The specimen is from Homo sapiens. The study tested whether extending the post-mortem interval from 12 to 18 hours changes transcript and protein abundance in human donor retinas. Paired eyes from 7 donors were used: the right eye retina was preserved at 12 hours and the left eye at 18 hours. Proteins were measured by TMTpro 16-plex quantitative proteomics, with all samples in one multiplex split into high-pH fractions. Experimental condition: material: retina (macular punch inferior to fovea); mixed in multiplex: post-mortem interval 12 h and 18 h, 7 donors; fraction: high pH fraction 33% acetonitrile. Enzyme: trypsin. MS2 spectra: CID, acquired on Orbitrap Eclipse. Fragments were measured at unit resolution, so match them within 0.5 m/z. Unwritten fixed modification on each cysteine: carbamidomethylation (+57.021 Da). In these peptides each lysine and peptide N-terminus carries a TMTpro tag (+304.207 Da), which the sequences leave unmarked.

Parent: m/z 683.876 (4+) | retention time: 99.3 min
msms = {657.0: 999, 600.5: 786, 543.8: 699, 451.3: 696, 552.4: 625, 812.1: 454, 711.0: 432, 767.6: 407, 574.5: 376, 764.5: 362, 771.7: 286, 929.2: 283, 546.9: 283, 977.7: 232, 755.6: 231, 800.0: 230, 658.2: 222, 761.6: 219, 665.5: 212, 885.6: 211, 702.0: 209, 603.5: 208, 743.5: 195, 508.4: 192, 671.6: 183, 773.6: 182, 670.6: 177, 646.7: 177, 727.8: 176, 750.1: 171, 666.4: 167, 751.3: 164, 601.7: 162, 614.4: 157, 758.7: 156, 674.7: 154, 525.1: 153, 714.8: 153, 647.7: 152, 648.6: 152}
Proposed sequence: TTSFCNALIQSLESNPLTK - fairly high
Calculated mass: 2731.4712 Da
Bonds covered: 10 of 18
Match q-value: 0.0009
Protein's organism: Homo sapiens
Neutral mass: 2731.475 Da
Residues whose order the peaks leave open: T1-L8, N15-P16
Peak labels: 451.3: y1; 546.9: y7^2+; 552.4: y2; 603.5: y8^2+; 646.7: y9^2+; 657.0: b9^2+; 665.5: y3; 711.0: y10^2+; 755.6: b11-H2O^2+; 764.5: b11^2+; 767.6: y11^2+; 812.1: b12-H2O^2+; 885.6: b13^2+; 929.2: b14^2+